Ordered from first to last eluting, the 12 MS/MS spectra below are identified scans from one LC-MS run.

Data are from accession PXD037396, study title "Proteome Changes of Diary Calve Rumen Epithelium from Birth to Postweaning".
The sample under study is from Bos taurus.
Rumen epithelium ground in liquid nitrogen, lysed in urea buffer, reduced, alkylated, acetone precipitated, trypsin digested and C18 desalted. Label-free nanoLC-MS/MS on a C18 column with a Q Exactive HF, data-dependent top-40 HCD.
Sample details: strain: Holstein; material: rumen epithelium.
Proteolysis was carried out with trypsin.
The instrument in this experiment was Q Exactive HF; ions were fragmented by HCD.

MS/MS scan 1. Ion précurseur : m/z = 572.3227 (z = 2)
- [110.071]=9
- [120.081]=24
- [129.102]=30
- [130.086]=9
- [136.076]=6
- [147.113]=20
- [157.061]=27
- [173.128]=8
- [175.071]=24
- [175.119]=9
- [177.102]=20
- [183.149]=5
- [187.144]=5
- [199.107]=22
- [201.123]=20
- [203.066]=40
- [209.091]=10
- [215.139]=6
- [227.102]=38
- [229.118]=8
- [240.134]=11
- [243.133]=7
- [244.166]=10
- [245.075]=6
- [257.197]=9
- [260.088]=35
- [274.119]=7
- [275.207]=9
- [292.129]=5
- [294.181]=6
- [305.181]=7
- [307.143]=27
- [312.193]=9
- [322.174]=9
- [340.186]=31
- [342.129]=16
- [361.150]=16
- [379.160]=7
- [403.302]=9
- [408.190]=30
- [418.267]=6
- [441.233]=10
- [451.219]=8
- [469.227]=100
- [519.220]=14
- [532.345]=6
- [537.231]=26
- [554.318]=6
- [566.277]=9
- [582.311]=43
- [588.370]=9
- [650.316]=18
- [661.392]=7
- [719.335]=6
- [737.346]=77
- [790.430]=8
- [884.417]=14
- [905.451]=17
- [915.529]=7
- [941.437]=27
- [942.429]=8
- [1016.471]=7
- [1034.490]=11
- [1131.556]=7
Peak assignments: 129.102 = y1-H2O; 130.086 = y1-NH3; 147.113 = y1; 201.123 = a2; 229.118 = b2; 305.181 = y3; 418.267 = y4; 588.370 = y6; 915.529 = y10
Call: VENGGVAVLTGK
Posterior probability: 90%
Intensity explained: 11%
Further peaks fit a co-eluting peptide: SDGFSIETC(+57.02)K (2+, m/z 572.25): 203.066 = b2; 260.088 = b3; 307.143 = y2; 408.190 = y3; 537.231 = y4; 650.316 = y5; 737.346 = y6; 884.417 = y7; 941.437 = y8

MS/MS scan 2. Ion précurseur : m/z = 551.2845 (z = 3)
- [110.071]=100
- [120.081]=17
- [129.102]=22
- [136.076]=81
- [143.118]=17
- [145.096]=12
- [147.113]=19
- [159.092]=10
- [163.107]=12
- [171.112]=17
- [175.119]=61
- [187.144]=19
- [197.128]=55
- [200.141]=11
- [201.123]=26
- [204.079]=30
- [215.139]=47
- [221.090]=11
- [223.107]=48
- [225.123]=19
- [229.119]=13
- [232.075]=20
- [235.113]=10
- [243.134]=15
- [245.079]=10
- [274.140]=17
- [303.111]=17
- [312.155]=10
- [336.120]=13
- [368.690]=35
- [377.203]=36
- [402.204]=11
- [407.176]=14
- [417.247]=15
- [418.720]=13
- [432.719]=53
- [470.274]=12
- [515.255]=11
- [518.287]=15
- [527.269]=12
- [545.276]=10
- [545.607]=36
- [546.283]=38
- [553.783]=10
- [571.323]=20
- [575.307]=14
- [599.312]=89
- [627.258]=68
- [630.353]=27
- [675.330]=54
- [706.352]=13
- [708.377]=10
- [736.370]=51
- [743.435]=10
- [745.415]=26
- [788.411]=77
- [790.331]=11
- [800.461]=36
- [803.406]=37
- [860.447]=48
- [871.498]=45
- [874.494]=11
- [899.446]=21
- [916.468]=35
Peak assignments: 110.071 = H immonium; 175.119 = y1; 368.690 = b6^2+; 417.247 = y3; 432.719 = b7^2+; 470.274 = b4; 527.269 = y8^2+; 545.276 = p-H2O^3+; 545.607 = p-NH3^3+; 546.283 = y4; 553.783 = b9^2+; 571.323 = a5; 599.312 = b5; 675.330 = y5; 708.377 = a6; 736.370 = b6; 788.411 = y6; 899.446 = y7-NH3; 916.468 = y7
Call: RAELEHQLEELER
Posterior probability: 99%
Intensity explained: 41%

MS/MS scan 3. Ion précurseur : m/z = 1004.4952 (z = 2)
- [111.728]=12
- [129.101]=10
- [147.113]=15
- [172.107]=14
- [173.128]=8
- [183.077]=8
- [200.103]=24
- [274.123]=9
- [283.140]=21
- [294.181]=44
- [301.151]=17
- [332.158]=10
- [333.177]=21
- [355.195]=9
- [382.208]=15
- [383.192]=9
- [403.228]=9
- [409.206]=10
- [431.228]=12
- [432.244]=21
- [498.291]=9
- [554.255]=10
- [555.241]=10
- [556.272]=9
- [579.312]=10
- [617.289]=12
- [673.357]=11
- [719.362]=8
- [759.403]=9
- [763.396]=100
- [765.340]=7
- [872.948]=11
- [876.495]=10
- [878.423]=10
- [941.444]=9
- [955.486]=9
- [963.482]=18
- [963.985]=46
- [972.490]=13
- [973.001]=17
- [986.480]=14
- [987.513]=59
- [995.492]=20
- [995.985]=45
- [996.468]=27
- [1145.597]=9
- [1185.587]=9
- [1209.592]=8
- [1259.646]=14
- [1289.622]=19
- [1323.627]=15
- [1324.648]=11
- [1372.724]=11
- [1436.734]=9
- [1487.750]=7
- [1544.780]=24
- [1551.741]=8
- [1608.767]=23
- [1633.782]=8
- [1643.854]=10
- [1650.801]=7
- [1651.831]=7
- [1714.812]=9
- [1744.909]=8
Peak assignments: 129.101 = y1-H2O; 147.113 = y1; 172.107 = a2; 183.077 = b2-NH3; 200.103 = b2; 283.140 = b3-H2O; 294.181 = y2; 301.151 = b3; 382.208 = b4-H2O; 383.192 = b4-NH3; 409.206 = y3; 554.255 = b6-H2O; 555.241 = b6-NH3; 759.403 = y7-CH4SO; 972.490 = p-CH4SO^2+; 995.492 = p-H2O^2+; 995.985 = p-NH3^2+; 1145.597 = y10-CH4SO; 1185.587 = b11; 1209.592 = y10; 1259.646 = y11-CH4SO; 1323.627 = y11; 1372.724 = y12-CH4SO; 1487.750 = y13-CH4SO; 1551.741 = y13; 1608.767 = y14; 1650.801 = b16-CH4SO; 1714.812 = b16
Call: QATVGDINTERPGM(+15.99)LDFK
Posterior probability: 98%
Intensity explained: 41%

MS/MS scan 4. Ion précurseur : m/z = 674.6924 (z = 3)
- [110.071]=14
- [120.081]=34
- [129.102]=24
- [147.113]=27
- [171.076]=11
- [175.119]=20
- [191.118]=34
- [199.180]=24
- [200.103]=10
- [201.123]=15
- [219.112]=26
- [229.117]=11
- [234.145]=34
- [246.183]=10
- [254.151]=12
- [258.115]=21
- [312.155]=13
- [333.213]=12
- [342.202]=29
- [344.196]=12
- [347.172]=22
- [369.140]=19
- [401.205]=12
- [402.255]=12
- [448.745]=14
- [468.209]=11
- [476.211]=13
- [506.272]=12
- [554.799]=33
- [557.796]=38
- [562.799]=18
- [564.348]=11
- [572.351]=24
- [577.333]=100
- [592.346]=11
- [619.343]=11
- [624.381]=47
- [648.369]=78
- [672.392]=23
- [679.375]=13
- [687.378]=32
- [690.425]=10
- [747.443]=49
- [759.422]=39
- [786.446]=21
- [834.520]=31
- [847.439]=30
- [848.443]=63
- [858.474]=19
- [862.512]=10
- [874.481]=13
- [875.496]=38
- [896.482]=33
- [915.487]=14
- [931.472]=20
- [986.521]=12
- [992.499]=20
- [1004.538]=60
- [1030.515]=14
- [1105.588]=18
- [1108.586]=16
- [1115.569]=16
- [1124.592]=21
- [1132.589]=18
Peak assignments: 110.071 = H immonium; 175.119 = y1; 624.381 = y6; 834.520 = y8; 931.472 = b9
Call: NSAHHISLAPC(+57.02)PLPAAPLR
Posterior probability: 90%
Intensity explained: 9%

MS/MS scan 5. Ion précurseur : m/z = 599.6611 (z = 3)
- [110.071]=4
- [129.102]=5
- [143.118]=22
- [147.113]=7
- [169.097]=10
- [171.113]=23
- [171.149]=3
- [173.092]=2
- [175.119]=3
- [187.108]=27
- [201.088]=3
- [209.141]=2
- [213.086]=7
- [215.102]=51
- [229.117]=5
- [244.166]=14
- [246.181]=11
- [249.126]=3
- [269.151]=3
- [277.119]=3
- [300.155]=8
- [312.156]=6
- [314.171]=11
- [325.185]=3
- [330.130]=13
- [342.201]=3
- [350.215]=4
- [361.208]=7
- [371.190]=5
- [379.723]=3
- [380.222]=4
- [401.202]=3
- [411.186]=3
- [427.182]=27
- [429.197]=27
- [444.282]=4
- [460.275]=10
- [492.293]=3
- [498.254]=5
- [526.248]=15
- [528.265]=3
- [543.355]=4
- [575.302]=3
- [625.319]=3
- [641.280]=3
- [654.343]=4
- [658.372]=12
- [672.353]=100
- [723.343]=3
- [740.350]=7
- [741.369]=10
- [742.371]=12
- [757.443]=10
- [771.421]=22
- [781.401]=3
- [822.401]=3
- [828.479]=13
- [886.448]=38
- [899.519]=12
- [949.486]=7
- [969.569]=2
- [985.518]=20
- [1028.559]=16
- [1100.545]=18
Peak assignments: 110.071 = H immonium; 175.119 = y1; 350.215 = b3; 625.319 = y11^2+; 781.401 = y6; 949.486 = y8
Call: VLHVVGDKPAFSFQPR
Posterior probability: 90%
Intensity explained: 3%
Further peaks fit a co-eluting peptide: AVEAAVDVSLPK (2+, m/z 599.84): 147.113 = y1; 171.113 = b2; 244.166 = y2; 300.155 = b3; 371.190 = b4; 444.282 = y4; 658.372 = y6; 757.443 = y7; 828.479 = y8; 899.519 = y9; 1028.559 = y10

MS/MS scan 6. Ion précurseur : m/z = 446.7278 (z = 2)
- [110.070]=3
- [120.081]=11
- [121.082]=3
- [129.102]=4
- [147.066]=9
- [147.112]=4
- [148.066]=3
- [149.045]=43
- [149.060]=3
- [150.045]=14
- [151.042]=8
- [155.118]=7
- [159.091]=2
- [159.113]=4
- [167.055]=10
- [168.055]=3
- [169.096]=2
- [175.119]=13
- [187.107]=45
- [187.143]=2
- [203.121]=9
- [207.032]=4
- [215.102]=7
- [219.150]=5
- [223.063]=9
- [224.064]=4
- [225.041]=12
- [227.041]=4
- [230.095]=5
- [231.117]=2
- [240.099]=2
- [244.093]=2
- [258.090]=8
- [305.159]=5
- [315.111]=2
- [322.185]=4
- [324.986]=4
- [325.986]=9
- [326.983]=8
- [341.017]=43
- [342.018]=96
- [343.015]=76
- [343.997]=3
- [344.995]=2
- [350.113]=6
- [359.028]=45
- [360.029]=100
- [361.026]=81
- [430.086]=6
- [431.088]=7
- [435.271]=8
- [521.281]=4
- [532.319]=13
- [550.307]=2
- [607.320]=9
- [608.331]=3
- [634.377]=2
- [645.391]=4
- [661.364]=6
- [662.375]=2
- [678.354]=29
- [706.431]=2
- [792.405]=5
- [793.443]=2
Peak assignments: 120.081 = F immonium; 121.082 = F immonium isotope; 175.119 = y1; 187.107 = a2; 215.102 = b2; 305.159 = y2-NH3; 322.185 = y2; 435.271 = y3; 607.320 = y5; 678.354 = y6
Call: DVAGDIFR
Posterior probability: 99%
Intensity explained: 16%

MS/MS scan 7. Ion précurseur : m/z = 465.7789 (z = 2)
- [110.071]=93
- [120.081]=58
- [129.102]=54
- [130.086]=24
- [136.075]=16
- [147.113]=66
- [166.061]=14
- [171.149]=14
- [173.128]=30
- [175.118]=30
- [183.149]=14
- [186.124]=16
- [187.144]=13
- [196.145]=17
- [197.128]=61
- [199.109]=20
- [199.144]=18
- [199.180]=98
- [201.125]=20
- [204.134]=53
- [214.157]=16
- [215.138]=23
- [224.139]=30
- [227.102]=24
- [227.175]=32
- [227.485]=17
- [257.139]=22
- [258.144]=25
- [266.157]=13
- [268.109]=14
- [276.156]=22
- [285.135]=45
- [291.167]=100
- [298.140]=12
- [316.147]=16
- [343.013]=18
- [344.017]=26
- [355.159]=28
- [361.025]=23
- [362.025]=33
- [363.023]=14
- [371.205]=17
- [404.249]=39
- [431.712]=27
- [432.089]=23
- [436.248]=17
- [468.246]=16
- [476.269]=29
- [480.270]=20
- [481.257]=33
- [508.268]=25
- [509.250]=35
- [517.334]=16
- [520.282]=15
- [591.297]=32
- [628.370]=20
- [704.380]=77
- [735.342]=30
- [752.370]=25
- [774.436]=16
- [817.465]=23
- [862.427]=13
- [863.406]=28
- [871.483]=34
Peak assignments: 129.102 = y1-H2O; 130.086 = y1-NH3; 147.113 = y1; 199.180 = a2; 227.175 = b2; 258.144 = y2-H2O; 276.156 = y2; 298.140 = int(IDS-H2O); 316.147 = int(IDS); 476.269 = y4; 591.297 = y5; 704.380 = y6; 817.465 = y7
Call: LLIDSLEK
Posterior probability: 99%
Intensity explained: 27%

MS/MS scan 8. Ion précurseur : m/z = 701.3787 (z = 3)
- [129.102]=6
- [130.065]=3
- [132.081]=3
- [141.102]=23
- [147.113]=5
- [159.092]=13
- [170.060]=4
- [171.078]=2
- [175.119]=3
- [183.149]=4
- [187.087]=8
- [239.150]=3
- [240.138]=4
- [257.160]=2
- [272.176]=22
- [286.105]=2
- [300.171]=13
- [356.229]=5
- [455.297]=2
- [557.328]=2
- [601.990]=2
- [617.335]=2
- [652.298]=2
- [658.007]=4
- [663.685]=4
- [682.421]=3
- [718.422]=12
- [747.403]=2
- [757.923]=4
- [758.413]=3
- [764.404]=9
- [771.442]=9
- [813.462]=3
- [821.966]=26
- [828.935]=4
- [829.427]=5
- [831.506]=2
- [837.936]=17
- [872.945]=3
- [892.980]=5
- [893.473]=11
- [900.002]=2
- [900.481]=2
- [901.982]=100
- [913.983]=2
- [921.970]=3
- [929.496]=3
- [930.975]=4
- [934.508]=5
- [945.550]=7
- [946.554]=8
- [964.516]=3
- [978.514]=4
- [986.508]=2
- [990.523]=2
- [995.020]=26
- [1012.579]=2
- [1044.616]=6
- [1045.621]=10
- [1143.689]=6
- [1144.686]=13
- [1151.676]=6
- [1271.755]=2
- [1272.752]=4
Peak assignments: 129.102 = y1-H2O; 147.113 = y1; 159.092 = W immonium; 272.176 = a2; 300.171 = b2; 557.328 = y5; 663.685 = y16^3+; 764.404 = b12-H2O^2+; 771.442 = y13^2+; 821.966 = y14^2+; 892.980 = y15-H2O^2+; 893.473 = y15-NH3^2+; 901.982 = y15^2+; 913.983 = b15^2+; 978.514 = b16^2+; 986.508 = y16-NH3^2+; 995.020 = y16^2+; 1151.676 = y10
Call: LWC(+57.02)TSFRPELVRPALEK
Posterior probability: 99%
Intensity explained: 55%
Further peaks fit a co-eluting peptide: KQVVNIPSFIVR (2+, m/z 700.43): 175.119 = y1; 257.160 = b2; 356.229 = b3; 455.297 = b4; 682.421 = b6; 718.422 = y6; 831.506 = y7; 945.550 = y8; 1044.616 = y9; 1143.689 = y10

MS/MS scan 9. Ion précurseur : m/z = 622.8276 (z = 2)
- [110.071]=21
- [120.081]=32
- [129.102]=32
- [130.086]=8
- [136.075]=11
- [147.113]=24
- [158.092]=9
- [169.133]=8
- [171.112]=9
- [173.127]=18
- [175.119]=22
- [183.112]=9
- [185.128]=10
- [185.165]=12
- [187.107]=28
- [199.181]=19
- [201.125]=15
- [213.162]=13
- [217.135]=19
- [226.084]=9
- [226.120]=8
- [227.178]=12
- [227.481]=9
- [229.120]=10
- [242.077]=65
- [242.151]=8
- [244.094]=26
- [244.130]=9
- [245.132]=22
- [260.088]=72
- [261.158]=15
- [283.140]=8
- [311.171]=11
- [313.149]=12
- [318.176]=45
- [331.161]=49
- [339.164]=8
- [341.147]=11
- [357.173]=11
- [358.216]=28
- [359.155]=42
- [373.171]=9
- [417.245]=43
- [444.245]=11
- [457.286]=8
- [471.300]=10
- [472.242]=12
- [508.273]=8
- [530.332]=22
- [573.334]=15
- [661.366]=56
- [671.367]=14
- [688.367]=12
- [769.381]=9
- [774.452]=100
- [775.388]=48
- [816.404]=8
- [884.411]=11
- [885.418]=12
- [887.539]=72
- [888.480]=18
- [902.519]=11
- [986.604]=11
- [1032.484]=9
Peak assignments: 158.092 = y1-NH3; 175.119 = y1; 226.084 = b2-H2O; 244.094 = b2; 339.164 = b3-H2O; 357.173 = b3; 688.367 = y6; 775.388 = y7; 888.480 = y8
Call: ENLISALEEAR
Posterior probability: 90%
Intensity explained: 12%
Further peaks fit a co-eluting peptide: GSDVIIMLVGNK (2+, m/z 623.35): 147.113 = y1; 260.088 = b3; 261.158 = y2; 318.176 = y3; 359.155 = b4; 417.245 = y4; 472.242 = b5; 530.332 = y5; 774.452 = y7; 887.539 = y8; 986.604 = y9

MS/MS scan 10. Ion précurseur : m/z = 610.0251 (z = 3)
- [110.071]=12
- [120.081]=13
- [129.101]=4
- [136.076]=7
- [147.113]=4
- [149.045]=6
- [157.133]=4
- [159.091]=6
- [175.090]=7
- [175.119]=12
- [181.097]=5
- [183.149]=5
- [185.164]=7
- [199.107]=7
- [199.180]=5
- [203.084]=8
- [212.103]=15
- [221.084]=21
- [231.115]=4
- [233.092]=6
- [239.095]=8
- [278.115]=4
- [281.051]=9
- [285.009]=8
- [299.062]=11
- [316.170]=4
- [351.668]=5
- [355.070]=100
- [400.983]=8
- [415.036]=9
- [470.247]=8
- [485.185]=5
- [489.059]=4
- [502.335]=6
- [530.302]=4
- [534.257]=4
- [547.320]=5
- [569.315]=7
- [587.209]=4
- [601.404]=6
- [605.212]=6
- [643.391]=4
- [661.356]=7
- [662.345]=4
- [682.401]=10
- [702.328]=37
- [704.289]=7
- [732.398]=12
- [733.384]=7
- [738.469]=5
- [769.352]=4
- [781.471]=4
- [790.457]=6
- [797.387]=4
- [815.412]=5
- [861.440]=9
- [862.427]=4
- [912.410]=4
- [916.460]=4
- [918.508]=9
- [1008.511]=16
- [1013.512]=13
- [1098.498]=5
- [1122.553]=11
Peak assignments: 110.071 = H immonium; 175.119 = y1; 502.335 = y4; 601.404 = y5; 738.469 = y6
Call: KPLHLLDC(+57.02)IHVLLTR
Posterior probability: 90%
Intensity explained: 7%

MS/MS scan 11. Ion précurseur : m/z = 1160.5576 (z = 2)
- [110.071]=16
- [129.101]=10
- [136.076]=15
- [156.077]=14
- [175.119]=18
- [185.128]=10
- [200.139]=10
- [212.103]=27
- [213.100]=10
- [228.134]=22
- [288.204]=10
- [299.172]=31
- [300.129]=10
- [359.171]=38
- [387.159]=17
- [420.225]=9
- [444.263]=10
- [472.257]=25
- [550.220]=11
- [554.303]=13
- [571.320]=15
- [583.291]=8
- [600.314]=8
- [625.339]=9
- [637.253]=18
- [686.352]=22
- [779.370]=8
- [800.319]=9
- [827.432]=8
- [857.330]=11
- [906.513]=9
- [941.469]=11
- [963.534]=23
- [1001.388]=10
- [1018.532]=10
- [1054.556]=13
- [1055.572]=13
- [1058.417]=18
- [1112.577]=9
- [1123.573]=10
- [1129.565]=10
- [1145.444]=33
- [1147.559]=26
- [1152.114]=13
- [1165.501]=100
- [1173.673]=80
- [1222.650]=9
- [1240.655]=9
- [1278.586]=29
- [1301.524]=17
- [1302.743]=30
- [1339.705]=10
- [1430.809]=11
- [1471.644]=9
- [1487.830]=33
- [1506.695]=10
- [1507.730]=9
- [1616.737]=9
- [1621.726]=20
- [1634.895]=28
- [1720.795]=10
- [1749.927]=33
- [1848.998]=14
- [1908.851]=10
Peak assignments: 129.101 = y1-H2O; 185.128 = b2; 299.172 = b3; 420.225 = y3; 583.291 = b6-NH3; 600.314 = b6; 1165.501 = y10; 1278.586 = y11; 1339.705 = b13; 1506.695 = y13; 1621.726 = y14; 1720.795 = y15; 1908.851 = y17
Call: ALNIGMVDDILPSSDETEC(+57.02)LK
Posterior probability: 99%
Intensity explained: 23%

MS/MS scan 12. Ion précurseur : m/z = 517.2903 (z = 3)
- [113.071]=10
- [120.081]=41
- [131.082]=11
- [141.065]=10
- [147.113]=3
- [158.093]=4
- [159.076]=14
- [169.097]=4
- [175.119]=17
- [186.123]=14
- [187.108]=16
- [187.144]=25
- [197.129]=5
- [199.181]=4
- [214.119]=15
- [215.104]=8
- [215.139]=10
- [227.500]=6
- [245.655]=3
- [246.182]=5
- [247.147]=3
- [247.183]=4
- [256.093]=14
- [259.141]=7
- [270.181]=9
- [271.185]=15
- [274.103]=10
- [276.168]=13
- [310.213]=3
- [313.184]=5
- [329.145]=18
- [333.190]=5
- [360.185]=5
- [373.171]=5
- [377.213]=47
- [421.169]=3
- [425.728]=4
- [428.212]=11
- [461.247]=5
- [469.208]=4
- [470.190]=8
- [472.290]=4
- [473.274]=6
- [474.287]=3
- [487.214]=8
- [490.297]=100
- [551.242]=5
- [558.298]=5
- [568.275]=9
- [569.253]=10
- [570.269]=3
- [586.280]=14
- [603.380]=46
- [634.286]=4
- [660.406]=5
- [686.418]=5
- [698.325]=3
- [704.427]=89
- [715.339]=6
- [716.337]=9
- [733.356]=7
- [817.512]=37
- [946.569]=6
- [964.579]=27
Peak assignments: 120.081 = F immonium; 131.082 = a2; 141.065 = b2-H2O; 158.093 = y1-NH3; 159.076 = b2; 175.119 = y1; 186.123 = int(VN-CO); 187.108 = int(DV-CO); 187.144 = int(IT-CO); 197.129 = int(IT-H2O); 214.119 = int(VN); 215.104 = int(DV); 215.139 = int(IT); 245.655 = y4^2+; 256.093 = b3-H2O; 259.141 = y2-NH3; 274.103 = b3; 276.168 = y2; 313.184 = int(VNV); 329.145 = int(DVN); 360.185 = y3-NH3; 373.171 = b4; 377.213 = y3; 428.212 = int(DVNV); 469.208 = b5-H2O; 470.190 = b5-NH3; 472.290 = y4-H2O; 473.274 = y4-NH3; 474.287 = y8-NH3^2+; 487.214 = b5; 490.297 = y4; 568.275 = b6-H2O; 569.253 = b6-NH3; 586.280 = b6; 603.380 = y5; 686.418 = y6-H2O; 704.427 = y6; 715.339 = b7-H2O; 733.356 = b7; 817.512 = y7; 946.569 = y8-H2O; 964.579 = y8
Call: GTDVNVFITILTTR
Posterior probability: 99%
Intensity explained: 86%